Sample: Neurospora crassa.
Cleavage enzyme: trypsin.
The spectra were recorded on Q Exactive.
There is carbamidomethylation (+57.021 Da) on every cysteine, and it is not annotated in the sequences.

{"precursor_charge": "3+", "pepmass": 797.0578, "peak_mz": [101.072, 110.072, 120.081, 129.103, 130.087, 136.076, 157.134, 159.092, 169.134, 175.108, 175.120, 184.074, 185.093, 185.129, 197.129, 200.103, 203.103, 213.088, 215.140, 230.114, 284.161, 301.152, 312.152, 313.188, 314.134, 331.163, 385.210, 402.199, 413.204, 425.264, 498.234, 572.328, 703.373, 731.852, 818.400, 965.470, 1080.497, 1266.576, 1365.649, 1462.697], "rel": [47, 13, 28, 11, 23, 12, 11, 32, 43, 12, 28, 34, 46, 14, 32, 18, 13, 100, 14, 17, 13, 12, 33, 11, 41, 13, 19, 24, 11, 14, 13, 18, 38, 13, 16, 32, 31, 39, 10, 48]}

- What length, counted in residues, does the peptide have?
  It has 20 residues.

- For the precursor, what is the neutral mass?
  By the relation M = (m/z − 1.00728) × 3, M is 2388.152 Da.

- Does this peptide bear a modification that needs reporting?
  The answer is no.

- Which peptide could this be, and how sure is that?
  TTQALTPDVPVWDFDMFLHR 0.99

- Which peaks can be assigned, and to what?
  101.072 (immonium Q), 110.072 (immonium H), 120.081 (immonium F), 157.134 (int(AL-28)), 159.092 (immonium W), 169.134 (int(VP-28)), 175.108 (a2), 175.120 (y1), 185.093 (b2-18), 185.129 (int(AL)), 197.129 (int(VP)), 200.103 (int(QA)), 203.103 (b2), 213.088 (int(PD)), 215.140 (int(LT)), 230.114 (int(TQ)), 301.152 (int(TQA)), 313.188 (int(QAL)), 314.134 (b3-17), 331.163 (b3), 402.199 (b4), 413.204 (int(TPDV)), 425.264 (y3), 498.234 (int(PVWD)), 572.328 (y4), 703.373 (y5), 731.852 (y11^2), 818.400 (y6), 965.470 (y7), 1080.497 (y8), 1266.576 (y9), 1365.649 (y10), 1462.697 (y11)

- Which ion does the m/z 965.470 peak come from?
  The ion y7 accounts for m/z 965.470: the last 7 residues (FDMFLHR), charge 1+.

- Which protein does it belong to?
  alpha-galactosidase (NCU05136, Q1K5A3), residues 119 to 138.

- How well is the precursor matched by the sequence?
  Using the theoretical m/z of 797.0597, one obtains an error of -2.4 ppm.

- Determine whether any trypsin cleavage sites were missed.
  None.